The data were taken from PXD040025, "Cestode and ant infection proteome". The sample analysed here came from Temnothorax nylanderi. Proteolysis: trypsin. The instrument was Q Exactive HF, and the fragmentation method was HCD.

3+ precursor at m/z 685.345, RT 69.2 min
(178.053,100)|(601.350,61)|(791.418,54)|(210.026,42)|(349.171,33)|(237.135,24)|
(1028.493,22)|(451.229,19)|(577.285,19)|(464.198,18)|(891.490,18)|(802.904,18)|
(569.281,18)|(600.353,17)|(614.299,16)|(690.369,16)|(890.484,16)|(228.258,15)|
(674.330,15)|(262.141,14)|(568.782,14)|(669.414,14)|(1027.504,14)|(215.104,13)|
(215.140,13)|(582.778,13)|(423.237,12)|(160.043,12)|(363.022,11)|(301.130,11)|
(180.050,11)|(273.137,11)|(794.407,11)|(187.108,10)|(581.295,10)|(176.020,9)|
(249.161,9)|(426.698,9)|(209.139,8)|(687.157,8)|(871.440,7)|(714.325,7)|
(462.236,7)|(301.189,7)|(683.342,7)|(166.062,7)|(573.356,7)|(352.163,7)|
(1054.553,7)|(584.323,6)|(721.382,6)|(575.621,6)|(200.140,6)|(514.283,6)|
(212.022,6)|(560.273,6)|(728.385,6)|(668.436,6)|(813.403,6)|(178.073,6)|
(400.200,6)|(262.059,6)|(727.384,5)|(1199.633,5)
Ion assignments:
y2 +DK	262.141
y3 +S	349.171
y4 +D	464.198
y5 +L	577.285
y6 +I	690.369
y7 +T	791.418
y8 +V	890.484
y9²⁺ +H	514.283
b2 +VD	215.104
b4 +VH	451.229
b5 +Y	614.299
b6 +I	727.384
b9 +EGN	1027.504
b10²⁺ +H	582.778
b12-NH3²⁺	674.330
a2	187.108
a4	423.237
int(DVH)	352.163
int(VHY)	400.200
y8 isotope	891.490
Suggested sequence: VDVHYIEGNHVTILDSDK
Confidence: almost certain, 99%
PTMs: none
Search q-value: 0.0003